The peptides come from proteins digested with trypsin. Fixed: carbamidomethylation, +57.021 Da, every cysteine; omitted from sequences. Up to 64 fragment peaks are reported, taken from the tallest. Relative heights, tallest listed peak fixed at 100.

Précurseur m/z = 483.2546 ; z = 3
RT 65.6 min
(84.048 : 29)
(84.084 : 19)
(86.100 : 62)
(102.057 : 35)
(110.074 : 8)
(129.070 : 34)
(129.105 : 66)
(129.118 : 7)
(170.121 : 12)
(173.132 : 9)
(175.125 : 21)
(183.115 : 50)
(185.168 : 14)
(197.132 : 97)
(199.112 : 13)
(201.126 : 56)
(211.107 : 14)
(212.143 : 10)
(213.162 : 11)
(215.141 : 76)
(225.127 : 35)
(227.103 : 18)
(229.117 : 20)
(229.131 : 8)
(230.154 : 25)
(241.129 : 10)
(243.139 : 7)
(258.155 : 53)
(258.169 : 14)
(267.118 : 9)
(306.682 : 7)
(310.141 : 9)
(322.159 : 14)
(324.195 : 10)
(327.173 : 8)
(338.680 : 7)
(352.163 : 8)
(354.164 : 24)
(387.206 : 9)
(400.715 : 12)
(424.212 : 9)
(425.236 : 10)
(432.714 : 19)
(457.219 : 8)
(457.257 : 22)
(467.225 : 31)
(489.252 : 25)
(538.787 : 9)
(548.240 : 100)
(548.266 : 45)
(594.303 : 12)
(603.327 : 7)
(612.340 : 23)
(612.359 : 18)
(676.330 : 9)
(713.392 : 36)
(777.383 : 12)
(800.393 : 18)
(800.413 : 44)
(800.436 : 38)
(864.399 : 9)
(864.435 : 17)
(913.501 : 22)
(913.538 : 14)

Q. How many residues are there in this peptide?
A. A total of 12 residues.

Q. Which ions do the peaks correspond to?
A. a2 at 215.141, b2-H2O at 225.127, b2 at 243.139, y2-CH4SO at 258.155, y2 at 322.159, y5²⁺ at 338.680, b3-H2O at 354.164, y7-CH4SO²⁺ at 400.715, y7²⁺ at 432.714, y8-CH4SO²⁺ at 457.257, y8²⁺ at 489.252, y9²⁺ at 538.787, y4 at 548.240, y10-H2O²⁺ at 594.303, y5-CH4SO at 612.340, y6-CH4SO at 713.392, y6 at 777.383, y7 at 864.435, y8-CH4SO at 913.501

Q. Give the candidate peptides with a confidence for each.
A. {"EIEVLSTKPEM[+15.9949]R": "near certain"}

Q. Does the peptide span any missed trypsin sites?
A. There are none.

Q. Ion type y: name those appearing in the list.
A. y2, y4, y5, y6, y7, y8 and y9.

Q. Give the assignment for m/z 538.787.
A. The ion y9²⁺ accounts for m/z 538.787: the last 9 residues (VLSTKPEMR), charge 2+.